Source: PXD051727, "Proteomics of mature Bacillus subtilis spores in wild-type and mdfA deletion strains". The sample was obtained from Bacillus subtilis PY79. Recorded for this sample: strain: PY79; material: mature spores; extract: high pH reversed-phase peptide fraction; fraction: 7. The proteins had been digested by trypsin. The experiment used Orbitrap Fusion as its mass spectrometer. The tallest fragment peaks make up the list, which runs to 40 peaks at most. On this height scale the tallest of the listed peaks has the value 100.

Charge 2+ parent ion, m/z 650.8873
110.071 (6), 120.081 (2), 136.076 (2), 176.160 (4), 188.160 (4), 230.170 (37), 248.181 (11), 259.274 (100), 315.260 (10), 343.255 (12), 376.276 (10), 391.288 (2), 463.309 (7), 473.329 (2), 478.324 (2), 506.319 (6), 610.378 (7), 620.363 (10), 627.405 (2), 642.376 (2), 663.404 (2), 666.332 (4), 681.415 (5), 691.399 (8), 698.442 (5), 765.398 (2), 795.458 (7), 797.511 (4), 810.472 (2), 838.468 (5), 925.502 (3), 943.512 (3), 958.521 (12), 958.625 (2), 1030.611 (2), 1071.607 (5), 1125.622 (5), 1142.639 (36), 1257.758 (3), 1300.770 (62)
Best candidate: [TMT6plex]-LYNAFSK[TMT6plex] (99%)
Formula: C56[13C]8H99N11[15N]2O15
Theoretical neutral mass: 1299.7593 Da
Error: +0.6 ppm
Matched intensity: 51%
Backbone bonds with an ion: 6 of 6
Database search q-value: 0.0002
Order not shown by the fragments: none
Marked peaks:
110.071 6 ?
120.081 2 F immonium
136.076 2 Y immonium
176.160 4 ?
188.160 4 ?
230.170 37 intact tag
248.181 11 ?
259.274 100 ?
315.260 10 a1
343.255 12 b1
376.276 10 y1
391.288 2 ?
463.309 7 y2
473.329 2 ?
478.324 2 a2
506.319 6 b2
610.378 7 y3
620.363 10 b3
627.405 2 ?
642.376 2 prec-NH3++
663.404 2 y4-H2O
666.332 4 ?
681.415 5 y4
691.399 8 b4
698.442 5 ?
765.398 2 ?
795.458 7 y5
797.511 4 ?
810.472 2 a5
838.468 5 b5
925.502 3 b6
943.512 3 ?
958.521 12 y6
958.625 2 ?
1030.611 2 ?
1071.607 5 ?
1125.622 5 ?
1142.639 36 ?
1257.758 3 ?
1300.770 62 prec